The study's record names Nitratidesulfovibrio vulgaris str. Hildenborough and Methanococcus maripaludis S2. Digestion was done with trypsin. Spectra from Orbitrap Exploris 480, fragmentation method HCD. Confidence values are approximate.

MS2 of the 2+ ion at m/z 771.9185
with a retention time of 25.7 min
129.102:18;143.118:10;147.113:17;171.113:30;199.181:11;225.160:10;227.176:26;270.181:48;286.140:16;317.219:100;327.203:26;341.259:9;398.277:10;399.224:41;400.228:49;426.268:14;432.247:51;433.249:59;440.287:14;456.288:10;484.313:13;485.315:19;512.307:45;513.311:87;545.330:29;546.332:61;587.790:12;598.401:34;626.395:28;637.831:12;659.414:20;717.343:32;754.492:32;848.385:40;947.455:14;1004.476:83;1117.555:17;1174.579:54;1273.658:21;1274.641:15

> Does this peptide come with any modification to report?
No modification to report.

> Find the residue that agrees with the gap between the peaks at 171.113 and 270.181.
The spacing comes out at 99.068. That corresponds to valine (V), residue mass 99.068.

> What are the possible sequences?
VAVVGIGVMGYNHAR
Estimated confidence: 0.99
Could also be: none found

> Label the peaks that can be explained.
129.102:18 [unassigned];143.118:10 [a2];147.113:17 [unassigned];171.113:30 [b2];199.181:11 [unassigned];225.160:10 [unassigned];227.176:26 [unassigned];270.181:48 [b3];286.140:16 [unassigned];317.219:100 [unassigned];327.203:26 [AVVG internal];341.259:9 [unassigned];398.277:10 [a5];399.224:41 [unassigned];400.228:49 [unassigned];426.268:14 [b5];432.247:51 [unassigned];433.249:59 [unassigned];440.287:14 [unassigned];456.288:10 [unassigned];484.313:13 [unassigned];485.315:19 [unassigned];512.307:45 [unassigned];513.311:87 [unassigned];545.330:29 [unassigned];546.332:61 [unassigned];587.790:12 [y11++];598.401:34 [unassigned];626.395:28 [unassigned];637.831:12 [unassigned];659.414:20 [unassigned];717.343:32 [y6];754.492:32 [unassigned];848.385:40 [y7];947.455:14 [y8];1004.476:83 [y9];1117.555:17 [y10];1174.579:54 [y11];1273.658:21 [y12];1274.641:15 [unassigned]

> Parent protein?
UDP-N-acetylglucosamine 3-dehydrogenase (MMP0352, Q6M0B9, Methanococcus maripaludis), residues 4 to 18.

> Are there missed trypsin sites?
Count: 0.

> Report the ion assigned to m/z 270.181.
That's b3 at m/z 270.181, in other words the first 3 residues (VAV), charge 1+.